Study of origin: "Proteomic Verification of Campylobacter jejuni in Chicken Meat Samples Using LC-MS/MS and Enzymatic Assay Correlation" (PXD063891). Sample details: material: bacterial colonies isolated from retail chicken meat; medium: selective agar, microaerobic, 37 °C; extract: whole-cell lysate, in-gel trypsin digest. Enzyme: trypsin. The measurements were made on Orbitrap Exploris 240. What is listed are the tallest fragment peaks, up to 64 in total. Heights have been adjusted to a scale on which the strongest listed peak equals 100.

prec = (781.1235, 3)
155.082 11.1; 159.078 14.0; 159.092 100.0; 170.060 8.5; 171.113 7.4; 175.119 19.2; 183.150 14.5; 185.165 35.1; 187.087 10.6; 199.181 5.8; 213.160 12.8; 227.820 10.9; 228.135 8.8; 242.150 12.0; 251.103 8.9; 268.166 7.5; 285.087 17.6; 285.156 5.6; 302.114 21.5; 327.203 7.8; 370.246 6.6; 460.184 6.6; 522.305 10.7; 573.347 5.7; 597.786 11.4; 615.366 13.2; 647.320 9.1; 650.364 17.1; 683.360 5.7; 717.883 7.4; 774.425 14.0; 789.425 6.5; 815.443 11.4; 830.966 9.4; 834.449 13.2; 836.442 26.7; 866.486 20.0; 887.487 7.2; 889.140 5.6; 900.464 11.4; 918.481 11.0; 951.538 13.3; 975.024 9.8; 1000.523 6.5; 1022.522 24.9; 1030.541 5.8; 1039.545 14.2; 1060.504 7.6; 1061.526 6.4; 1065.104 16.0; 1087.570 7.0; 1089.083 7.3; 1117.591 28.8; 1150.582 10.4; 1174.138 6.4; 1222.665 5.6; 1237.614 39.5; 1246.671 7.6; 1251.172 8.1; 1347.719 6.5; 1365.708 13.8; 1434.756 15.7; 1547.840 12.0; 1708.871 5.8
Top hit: VLGGLGIAILSTSSGLLTDRQAAK [0.90]
Molecular formula: C102H181N29O33; Calculated mass: 2340.3377 Da; Error: +4.7 ppm; Intensity explained: 25%; Backbone bonds with an ion: 11 of 23; Residues whose order the peaks leave open: V1-L2, G6-I7, S13-L17, T18-D19, R20-K24
Ion assignments: 185.165 = a2; 213.160 = b2; 228.135 = int(LGG); 242.150 = int(GIA); 285.156 = int(GGLG); 327.203 = b4; 573.347 = y5; 717.883 = y14(2+); 774.425 = y15(2+); 789.425 = y7; 830.966 = y16(2+); 866.486 = y17(2+); 951.538 = y19(2+); 1065.104 = y22(2+); 1246.671 = y12; 1347.719 = y13; 1434.756 = y14; 1547.840 = y15
Probable co-eluting peptide: SAWDYGPLGVELKDNIKSQWWQTFVR, 4+, precursor 781.65. Ions: 159.078 = b2; 175.119 = y1; 460.184 = b4; 522.305 = y4; 650.364 = y5; 836.442 = y6; 1022.522 = y7; 1150.582 = y8; 1237.614 = y9; 1365.708 = y10